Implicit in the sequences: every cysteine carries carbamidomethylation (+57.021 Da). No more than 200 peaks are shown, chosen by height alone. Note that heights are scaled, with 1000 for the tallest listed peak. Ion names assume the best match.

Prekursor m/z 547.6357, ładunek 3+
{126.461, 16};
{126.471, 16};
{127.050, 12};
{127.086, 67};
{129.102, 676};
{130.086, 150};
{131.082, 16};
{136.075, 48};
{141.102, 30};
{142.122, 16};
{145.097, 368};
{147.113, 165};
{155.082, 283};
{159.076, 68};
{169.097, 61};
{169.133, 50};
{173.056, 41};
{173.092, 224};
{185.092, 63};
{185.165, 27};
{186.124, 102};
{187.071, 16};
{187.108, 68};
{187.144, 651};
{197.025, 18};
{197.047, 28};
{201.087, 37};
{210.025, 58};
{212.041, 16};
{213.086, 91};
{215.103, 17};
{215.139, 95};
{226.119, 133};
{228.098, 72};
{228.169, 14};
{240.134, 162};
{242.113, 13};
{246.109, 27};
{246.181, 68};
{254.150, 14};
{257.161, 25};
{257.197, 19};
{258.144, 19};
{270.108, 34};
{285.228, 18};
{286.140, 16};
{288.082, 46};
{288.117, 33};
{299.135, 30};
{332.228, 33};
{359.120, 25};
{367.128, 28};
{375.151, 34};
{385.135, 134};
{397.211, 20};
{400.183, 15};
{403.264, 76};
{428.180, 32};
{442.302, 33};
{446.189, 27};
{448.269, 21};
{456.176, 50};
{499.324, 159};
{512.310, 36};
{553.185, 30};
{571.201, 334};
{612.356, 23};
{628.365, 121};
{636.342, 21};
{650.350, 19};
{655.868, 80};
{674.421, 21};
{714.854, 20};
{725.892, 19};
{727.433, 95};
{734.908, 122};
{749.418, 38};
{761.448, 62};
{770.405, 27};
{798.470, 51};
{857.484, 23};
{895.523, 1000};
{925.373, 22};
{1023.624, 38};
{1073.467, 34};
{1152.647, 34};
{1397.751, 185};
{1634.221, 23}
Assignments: y1 at 147.113, y2 at 246.181, y4 at 442.302, y5 at 499.324, y6 at 628.365, y7 at 727.433, y8 at 798.470, y9 at 895.523, y9++ at 448.269, y10 at 1023.624, y10++ at 512.310, y11 at 1152.647, y12++ at 612.356, y13++ at 655.868, y14 at 1397.751, y15++ at 734.908, b2 at 173.092, y1-H2O at 129.102, y1-NH3 at 130.086, y2-H2O at 228.169, y15-H2O++ at 725.892, b2-H2O at 155.082, b3-H2O at 226.119, b5-H2O at 400.183, a2 at 145.097, AS-CO internal at 131.082, PA-CO internal at 141.102, AS internal at 159.076, PA internal at 169.097, EG internal at 187.071, AE internal at 201.087, ASS-H2O internal at 228.098, EK-H2O internal at 240.134, ASS internal at 246.109, GPV internal at 254.150, EK internal at 258.144, SAE-H2O internal at 270.108, VEG internal at 286.140, SAE internal at 288.117, SSAE internal at 375.151, PAVE internal at 397.211
Sequence: ATASSAEKPAVEGPVVK - 99%
PTMs: none; Monoisotopic mass: 1639.8781 Da; Precursor mass error: +4.4 ppm; Cleavages seen: 14 of 16; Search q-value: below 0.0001; Source protein: Zn(2)-C6 fungal-type domain-containing protein (SMACR_06626, A0A8S8ZQ81); Taxon: Sordaria macrospora

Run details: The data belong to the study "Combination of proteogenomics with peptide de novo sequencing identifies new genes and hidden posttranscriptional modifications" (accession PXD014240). The specimen is from Sordaria macrospora. Sample details: strain: R19027 (wild type); genotype: wild type; genome: PRJNA391581; material: mycelium; time: 7 days; medium: BMM liquid medium; method: trypsin digestion, pH 8. The digest was prepared with trypsin.